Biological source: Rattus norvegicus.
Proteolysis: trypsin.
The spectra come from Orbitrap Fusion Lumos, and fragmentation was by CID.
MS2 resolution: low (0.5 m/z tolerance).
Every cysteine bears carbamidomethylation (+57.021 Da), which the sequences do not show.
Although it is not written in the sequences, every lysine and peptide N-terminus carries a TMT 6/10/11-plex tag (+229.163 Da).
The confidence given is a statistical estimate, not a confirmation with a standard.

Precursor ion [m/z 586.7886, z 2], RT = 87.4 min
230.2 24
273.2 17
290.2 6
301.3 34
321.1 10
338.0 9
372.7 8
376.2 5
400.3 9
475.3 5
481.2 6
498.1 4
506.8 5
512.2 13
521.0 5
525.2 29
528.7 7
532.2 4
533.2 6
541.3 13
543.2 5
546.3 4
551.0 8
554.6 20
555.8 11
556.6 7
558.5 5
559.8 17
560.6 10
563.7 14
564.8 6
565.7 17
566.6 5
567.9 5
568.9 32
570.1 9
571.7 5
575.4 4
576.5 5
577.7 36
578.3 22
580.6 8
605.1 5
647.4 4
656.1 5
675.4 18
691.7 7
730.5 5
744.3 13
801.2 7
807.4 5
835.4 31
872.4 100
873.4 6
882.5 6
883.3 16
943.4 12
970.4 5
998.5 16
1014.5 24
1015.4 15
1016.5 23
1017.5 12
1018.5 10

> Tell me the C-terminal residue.
That is arginine (R).

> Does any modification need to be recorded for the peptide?
Modifications to report: none.

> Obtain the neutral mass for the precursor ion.
Neutral mass = 2 × (m/z − 1.00728) = 1171.563 Da.

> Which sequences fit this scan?
APNYCYR
ID confidence: 95%
Also possible: -

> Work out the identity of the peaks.
273.2 a1+; 301.3 b1+; 321.1 y2-NH3+; 481.2 y3-NH3+; 512.2 b3+; 577.7 p-H2O++; 647.4 a4+; 675.4 b4+; 807.4 a5+; 835.4 b5+; 872.4 y6+; 873.4 y6+ 13C; 998.5 b6+

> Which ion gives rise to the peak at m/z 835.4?
m/z 835.4 is b5+: the first 5 residues (APNYC), charge 1+.

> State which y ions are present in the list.
y6.

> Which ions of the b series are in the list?
b1, b3, b4, b5 and b6.